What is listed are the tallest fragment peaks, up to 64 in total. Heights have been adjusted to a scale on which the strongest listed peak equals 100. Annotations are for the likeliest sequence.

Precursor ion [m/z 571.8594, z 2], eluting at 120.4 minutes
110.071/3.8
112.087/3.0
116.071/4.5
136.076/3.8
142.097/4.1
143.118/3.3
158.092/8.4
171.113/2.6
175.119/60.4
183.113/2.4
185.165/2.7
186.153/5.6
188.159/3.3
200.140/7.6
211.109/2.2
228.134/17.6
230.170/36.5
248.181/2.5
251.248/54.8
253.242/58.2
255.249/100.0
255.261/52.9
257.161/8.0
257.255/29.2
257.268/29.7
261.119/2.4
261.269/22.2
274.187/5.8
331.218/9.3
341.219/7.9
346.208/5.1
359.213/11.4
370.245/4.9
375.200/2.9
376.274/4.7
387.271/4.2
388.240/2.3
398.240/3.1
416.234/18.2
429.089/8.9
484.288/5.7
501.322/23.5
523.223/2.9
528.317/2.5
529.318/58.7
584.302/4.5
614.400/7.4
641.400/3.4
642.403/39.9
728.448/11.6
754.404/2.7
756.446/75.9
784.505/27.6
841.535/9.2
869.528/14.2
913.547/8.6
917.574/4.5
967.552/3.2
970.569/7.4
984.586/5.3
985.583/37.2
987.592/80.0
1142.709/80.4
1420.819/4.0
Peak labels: y1+ = 175.119, y2+ = 274.187, y3+ = 387.271, y5+ = 614.400, y7+ = 784.505, b1+ = 359.213, b2+ = 416.234, b3+ = 529.318, b4+ = 642.403, b5+ = 756.446, b6+ = 869.528, y1-NH3+ = 158.092, y2-NH3+ = 257.161, y3-NH3+ = 370.245, y4-NH3+ = 484.288, a1+ = 331.218, a2+ = 388.240, a5+ = 728.448, a6+ = 841.535, precursor+ = 1142.709, ILN internal = 341.219, GILN internal = 398.240, immonium R-NH3 = 112.087, cleaved tag = 230.170
Proposed sequence: [TMT6plex]-EGILNLVR - 99%
Modifications: a TMT 6/10/11-plex tag on the N-terminus
Elemental formula: C48[13C]4H92N13[15N]O14
Intensity explained: 45%
Backbone bonds with an ion: 7 of 7
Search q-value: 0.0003
Taxon: Cyprinodon variegatus

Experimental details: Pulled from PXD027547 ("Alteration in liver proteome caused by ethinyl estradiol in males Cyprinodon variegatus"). The biological source of the sample is Cyprinodon variegatus. Sample conditions: run type: fraction series; material: liver; sex: male; TMT mix: 5 ethinyl estradiol 100 ng/L pools and 5 solvent control (DMSO) pools; time: 7 days exposure. The protease here was trypsin. Measurements were performed with LTQ Orbitrap Elite as the instrument.